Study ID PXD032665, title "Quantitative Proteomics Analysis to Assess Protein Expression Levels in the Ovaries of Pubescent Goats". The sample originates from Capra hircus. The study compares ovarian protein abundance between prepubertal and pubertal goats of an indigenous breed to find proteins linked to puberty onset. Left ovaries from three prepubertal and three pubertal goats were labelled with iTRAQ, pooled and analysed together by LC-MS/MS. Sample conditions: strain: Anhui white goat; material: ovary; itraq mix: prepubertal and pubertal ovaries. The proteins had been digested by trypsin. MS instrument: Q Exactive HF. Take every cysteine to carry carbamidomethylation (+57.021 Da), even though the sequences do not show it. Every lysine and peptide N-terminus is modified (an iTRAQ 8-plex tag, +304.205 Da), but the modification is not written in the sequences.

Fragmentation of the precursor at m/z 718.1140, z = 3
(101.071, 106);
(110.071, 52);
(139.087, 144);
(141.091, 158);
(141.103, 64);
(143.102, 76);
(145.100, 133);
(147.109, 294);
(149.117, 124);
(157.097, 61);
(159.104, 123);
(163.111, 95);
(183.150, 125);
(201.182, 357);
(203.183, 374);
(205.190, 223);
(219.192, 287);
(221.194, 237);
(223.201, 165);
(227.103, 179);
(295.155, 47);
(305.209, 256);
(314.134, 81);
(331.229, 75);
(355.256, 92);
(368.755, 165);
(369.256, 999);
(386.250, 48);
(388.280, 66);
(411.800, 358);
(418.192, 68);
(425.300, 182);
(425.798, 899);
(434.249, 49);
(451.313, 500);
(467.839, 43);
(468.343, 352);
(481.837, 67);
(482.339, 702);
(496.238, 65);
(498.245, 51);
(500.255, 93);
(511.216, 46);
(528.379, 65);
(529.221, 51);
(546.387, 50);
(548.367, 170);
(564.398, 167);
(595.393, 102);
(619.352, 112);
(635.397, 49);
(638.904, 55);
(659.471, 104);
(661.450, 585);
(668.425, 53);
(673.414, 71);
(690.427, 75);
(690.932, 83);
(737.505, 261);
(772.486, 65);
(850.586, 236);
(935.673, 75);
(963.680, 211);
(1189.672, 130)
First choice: KLLPESSQPLK (very high, 99%)
Modified residues: only the fixed ones
Calculated monoisotopic mass: 2151.3395 Da
Error: -9.0 ppm
Explained intensity: 51%
Cleavages seen: 8 of 10
Measured neutral mass: 2151.320 Da
Order not fixed by the main ion series: P4-E5, S7-Q8
Assignments: 369.256 (b1++); 425.798 (b2++); 482.339 (b3++); 661.450 (y3); 451.313 (y1); 737.505 (b1); 305.209 (whole tag); 850.586 (b2); 963.680 (b3); 227.103 (int PE); 564.398 (y2); 1189.672 (y8); 101.071 (imm. Q); 595.393 (b5++); 314.134 (int PES); 935.673 (a3); 331.229 (y3++); 673.414 (b7-H2O++); 772.486 (y4-NH3); 638.904 (b6++); 529.221 (int PESSQ); 546.387 (y2-H2O)